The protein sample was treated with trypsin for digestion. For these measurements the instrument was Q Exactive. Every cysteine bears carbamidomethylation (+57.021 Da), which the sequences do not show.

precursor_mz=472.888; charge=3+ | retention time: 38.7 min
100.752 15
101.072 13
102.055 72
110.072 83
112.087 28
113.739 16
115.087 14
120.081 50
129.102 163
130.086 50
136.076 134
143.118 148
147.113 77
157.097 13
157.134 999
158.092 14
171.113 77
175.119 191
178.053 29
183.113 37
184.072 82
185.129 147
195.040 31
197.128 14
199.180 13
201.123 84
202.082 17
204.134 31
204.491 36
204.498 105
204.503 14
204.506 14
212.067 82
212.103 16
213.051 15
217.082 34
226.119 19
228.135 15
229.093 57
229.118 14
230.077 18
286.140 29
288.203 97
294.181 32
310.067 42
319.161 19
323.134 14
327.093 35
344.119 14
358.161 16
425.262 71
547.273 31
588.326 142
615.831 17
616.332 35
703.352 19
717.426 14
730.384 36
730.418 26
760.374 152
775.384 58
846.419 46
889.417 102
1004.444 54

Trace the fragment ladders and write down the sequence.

A neutral mass of 1415.642 Da follows from the precursor at m/z 472.888 with charge 3+.

y ladder as read from the C-terminus, with water plus a proton (19.018) as the base:
y1 175.119: +156.101 = R
y2 288.203: +113.084 = L/I
y3 425.262: +137.059 = H
y4 588.326: +163.064 = Y
y5 703.352: +115.026 = D
y6 760.374: +57.022 = G
y7 889.417: +129.043 = E
y8 1004.444: +115.027 = D
How far from the last y ion to MH+? 412.21 = a gap, not read here

The steps fix <gap 412.21>DEGDYHLR, where a mass stands for residues that they leave open. Mass does not tell L from I, so L stands for either.

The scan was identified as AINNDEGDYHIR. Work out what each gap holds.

412.21 = AINN (calculated 412.207)
Peptide mass: 1415.643 Da (calculated).

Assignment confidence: 99%
Assigned peaks: 102.055 = imm(E), 110.072 = imm(H), 112.087 = imm(R-17), 136.076 = imm(Y), 157.134 = a2, 158.092 = y1-17, 175.119 = y1, 185.129 = b2, 202.082 = int ND-28, 228.135 = int IN, 229.093 = int NN, 230.077 = int ND, 288.203 = y2, 344.119 = int NND, 425.262 = y3, 588.326 = y4, 703.352 = y5, 760.374 = y6, 889.417 = y7, 1004.444 = y8